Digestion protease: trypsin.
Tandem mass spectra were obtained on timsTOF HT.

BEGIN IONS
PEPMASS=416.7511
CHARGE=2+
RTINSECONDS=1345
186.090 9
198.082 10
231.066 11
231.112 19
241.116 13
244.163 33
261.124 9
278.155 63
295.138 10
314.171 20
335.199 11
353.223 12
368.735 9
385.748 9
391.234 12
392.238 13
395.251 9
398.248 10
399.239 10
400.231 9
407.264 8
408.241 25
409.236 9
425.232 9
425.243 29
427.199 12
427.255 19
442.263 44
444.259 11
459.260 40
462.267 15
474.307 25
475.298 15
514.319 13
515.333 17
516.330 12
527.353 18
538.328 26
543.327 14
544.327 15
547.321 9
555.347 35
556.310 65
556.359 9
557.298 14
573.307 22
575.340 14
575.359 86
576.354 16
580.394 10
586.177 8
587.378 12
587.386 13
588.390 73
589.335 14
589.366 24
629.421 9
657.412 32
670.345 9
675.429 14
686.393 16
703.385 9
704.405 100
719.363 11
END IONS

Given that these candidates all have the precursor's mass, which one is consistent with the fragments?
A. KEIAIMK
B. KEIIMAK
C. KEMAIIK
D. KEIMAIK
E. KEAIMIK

A

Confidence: near certain, 98%
Ions assigned: 241.116 is b(2)-NH3, 261.124 is y(2)-NH3, 278.155 is y(2), 314.171 is int(EIA), 353.223 is b(3)-H2O, 391.234 is y(3), 408.241 is prec-NH3++, 425.243 is b(4)-NH3, 427.255 is int(EIAI), 442.263 is b(4), 462.267 is y(4), 527.353 is a(5), 538.328 is b(5)-NH3, 555.347 is b(5), 575.359 is y(5), 686.393 is b(6), 704.405 is y(6)